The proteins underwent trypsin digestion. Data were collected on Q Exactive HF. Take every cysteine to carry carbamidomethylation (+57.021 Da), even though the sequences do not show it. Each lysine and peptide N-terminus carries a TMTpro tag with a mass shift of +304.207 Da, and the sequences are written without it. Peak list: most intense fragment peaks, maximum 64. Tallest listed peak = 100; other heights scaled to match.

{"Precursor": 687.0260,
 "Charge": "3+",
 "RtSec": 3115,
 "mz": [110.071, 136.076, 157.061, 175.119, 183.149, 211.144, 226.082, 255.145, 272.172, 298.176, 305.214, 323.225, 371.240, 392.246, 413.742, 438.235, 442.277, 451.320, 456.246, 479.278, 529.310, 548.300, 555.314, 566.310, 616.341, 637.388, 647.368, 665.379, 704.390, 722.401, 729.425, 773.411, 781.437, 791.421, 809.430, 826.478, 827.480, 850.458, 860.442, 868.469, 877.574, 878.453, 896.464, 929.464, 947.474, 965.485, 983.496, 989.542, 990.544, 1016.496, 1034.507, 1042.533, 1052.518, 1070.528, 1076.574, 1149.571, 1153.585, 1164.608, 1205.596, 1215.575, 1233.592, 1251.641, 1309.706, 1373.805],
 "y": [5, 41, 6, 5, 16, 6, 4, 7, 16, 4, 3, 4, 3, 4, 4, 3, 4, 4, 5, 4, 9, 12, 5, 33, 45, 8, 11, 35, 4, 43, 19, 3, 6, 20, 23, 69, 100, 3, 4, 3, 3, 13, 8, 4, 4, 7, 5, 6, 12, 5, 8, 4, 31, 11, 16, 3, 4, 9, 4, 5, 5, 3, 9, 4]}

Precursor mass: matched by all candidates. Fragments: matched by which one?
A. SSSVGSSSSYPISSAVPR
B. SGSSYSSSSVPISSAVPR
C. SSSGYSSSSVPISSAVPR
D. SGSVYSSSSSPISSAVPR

It's A: SSSVGSSSSYPISSAVPR. Count the b and y ions that match: 21 for A, 11 for B, 13 for C and 11 for D.

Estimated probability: 0.99
Ion assignments: 175.119 (y(1)), 272.172 (y(2)), 371.240 (y(3)), 442.277 (y(4)), 529.310 (y(5)), 616.341 (y(6)), 729.425 (y(7)), 826.478 (y(8)), 413.742 (y(8)^2+), 989.542 (y(9)), 1076.574 (y(10)), 392.246 (b(1)), 479.278 (b(2)), 566.310 (b(3)), 665.379 (b(4)), 722.401 (b(5)), 809.430 (b(6)), 896.464 (b(7)), 983.496 (b(8)), 1070.528 (b(9)), 1233.592 (b(10)), 255.145 (y(2)-NH3), 548.300 (b(3)-H2O), 647.368 (b(4)-H2O), 704.390 (b(5)-H2O), 791.421 (b(6)-H2O), 878.453 (b(7)-H2O), 965.485 (b(8)-H2O), 1052.518 (b(9)-H2O), 1215.575 (b(10)-H2O), 637.388 (a(4)), 781.437 (a(6)), 868.469 (a(7)), 1042.533 (a(9)), 1205.596 (a(10)), 183.149 (int PI-CO), 211.144 (int PI), 298.176 (int PIS), 456.246 (int PISSA), 555.314 (int PISSAV), 136.076 (immonium Y), 305.214 (tag ion)